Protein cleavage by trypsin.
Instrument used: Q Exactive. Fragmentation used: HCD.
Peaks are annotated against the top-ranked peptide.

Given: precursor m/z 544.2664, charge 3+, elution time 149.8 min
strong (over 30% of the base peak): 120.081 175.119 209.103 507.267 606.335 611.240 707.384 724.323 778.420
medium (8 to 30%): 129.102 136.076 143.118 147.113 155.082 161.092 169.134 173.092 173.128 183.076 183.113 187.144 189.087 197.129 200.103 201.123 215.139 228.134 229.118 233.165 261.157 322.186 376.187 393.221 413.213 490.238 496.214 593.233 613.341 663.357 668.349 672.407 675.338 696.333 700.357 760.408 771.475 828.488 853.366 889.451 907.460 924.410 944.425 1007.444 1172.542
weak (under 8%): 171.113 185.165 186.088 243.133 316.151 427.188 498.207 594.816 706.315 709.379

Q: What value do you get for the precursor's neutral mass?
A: Using (m/z − 1.00728) × 3, the mass is 1629.777 Da.

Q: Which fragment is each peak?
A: {"120.081": "imm(F)", "155.082": "internal AT-18", "173.092": "internal AT", "173.128": "internal TV-28", "175.119": "y1", "183.113": "internal TV-18", "186.088": "internal NA", "201.123": "internal TV", "209.103": "b2", "215.139": "internal IE-28", "229.118": "internal DI", "243.133": "internal IE", "322.186": "y2", "393.221": "y3", "427.188": "b8^2+", "490.238": "y4-17", "496.214": "b5", "507.267": "y4", "593.233": "b6-18", "606.335": "y5", "611.240": "b6", "696.333": "a7", "706.315": "b7-18", "707.384": "y6", "724.323": "b7", "760.408": "y7-18", "778.420": "y7", "853.366": "b8", "889.451": "y8-18", "907.460": "y8", "924.410": "b9", "1007.444": "b10-18"}

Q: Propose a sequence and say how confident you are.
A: AHSEADIEATVNAFR
Probability: 99%